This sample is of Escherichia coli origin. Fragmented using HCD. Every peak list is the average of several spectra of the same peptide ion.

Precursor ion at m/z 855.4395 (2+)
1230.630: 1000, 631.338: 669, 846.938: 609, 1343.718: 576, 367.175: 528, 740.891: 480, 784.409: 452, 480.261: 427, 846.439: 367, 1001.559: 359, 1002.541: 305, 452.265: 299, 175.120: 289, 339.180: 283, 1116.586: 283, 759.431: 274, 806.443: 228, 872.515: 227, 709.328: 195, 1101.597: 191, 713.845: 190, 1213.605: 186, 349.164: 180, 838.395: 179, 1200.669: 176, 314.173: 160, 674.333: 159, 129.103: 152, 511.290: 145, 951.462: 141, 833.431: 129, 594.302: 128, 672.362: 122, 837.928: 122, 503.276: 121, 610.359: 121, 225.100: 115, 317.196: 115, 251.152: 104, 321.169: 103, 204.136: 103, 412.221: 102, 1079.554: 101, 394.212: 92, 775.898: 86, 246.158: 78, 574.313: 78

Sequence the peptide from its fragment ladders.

Converting the precursor at m/z 855.4395 (2+) to neutral mass gives 1708.864 Da.

y series, C-terminal end first, starting from the mass of water plus a proton (19.018):
y1 175.120: +156.102 = R
y2 246.158: +71.038 = A
y3 317.196: +71.038 = A
y4 503.276: +186.080 = W
y5 574.313: +71.037 = A
y6 631.338: +57.025 = G
y7 759.431: +128.093 = K
y8 872.515: +113.084 = L/I
y9 1001.559: +129.044 = E
y10 1116.586: +115.027 = D
y11 1230.630: +114.044 = N
y12 1343.718: +113.088 = L/I
MH+ - last y ion: 366.15 = an open gap

The b series is read from the N-terminus and starts from a proton (1.007):
b? 367.175: +366.168 = an open gap
b? 480.261: +113.086 = L/I
b? 594.302: +114.041 = N
b? 709.328: +115.026 = D
b? 951.462: +242.134 = perhaps E + L/I, or K + N (order unknown)
b? 1079.554: +128.092 = K

Putting the steps together: [366.168 Da]LNDELKGAWAAR. This is not a full sequence. Read L as L or I.

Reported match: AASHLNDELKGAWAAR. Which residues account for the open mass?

- AASH: calculated 366.165, observed 366.168
Peptide mass: 1708.865 Da (calculated).

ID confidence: firm
Peak annotations: 175.12 (y1); 225.10 (int SH); 246.16 (y2); 251.15 (int HL); 317.20 (y3); 339.18 (a4); 349.16 (b4-H2O); 367.18 (b4); 452.27 (a5); 480.26 (b5); 503.28 (y4); 574.31 (y5); 594.30 (b6); 631.34 (y6); 672.36 (y12++); 709.33 (b7); 740.89 (y13++); 759.43 (y7); 775.90 (y14-NH3++); 784.41 (y14++); 846.44 (precursor-H2O++); 846.94 (precursor-NH3++); 872.52 (y8); 951.46 (b9); 1001.56 (y9); 1079.55 (b10); 1116.59 (y10); 1213.61 (y11-NH3); 1230.63 (y11); 1343.72 (y12)